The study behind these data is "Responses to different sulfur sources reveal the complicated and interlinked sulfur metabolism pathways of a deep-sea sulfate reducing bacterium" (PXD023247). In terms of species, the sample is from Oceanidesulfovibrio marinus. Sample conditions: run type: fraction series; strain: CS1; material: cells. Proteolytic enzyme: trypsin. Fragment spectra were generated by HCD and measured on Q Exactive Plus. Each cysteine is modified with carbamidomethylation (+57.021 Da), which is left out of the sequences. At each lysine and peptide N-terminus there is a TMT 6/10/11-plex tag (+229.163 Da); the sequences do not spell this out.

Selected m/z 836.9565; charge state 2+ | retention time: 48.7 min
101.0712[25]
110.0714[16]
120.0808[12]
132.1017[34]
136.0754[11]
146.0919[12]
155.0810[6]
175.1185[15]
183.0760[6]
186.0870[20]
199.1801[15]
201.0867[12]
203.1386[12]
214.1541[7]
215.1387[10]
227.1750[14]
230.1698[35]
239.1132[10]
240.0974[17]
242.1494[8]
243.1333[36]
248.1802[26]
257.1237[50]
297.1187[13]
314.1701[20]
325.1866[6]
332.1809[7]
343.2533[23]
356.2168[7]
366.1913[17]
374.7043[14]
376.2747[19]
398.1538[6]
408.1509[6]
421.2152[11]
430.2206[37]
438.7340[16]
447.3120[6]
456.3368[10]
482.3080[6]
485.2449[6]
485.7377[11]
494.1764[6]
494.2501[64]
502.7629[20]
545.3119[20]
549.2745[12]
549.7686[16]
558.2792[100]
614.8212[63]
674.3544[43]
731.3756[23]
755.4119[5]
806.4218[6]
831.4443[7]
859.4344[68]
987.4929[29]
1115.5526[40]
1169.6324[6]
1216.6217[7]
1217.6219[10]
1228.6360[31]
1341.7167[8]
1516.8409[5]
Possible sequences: {"LSDEGQQQLIEAL": "99%"}
Modifications: only the fixed ones | Elemental formula: C69[13C]4H122N17[15N]O26 | Precursor mass error: +6.1 ppm | Intensity explained: 35% | Bond coverage: 11 of 12 | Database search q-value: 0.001 | Cleavage: one end was not made by the enzyme | Order taken from the database: S2-D3
Peak assignments: b6 = 859.4344, b4 = 674.3544, b8 = 1115.5526, intact tag = 230.1698, y1 = 132.1017, b9 = 1228.6360, b7 = 987.4929, Imm-Q = 101.0712, b1 = 343.2533, b5 = 731.3756, b3 = 545.3119, y3-H2O = 314.1701, y2 = 203.1386, b10 = 1341.7167, y3 = 332.1809, a6 = 831.4443, int(LIE) = 356.2168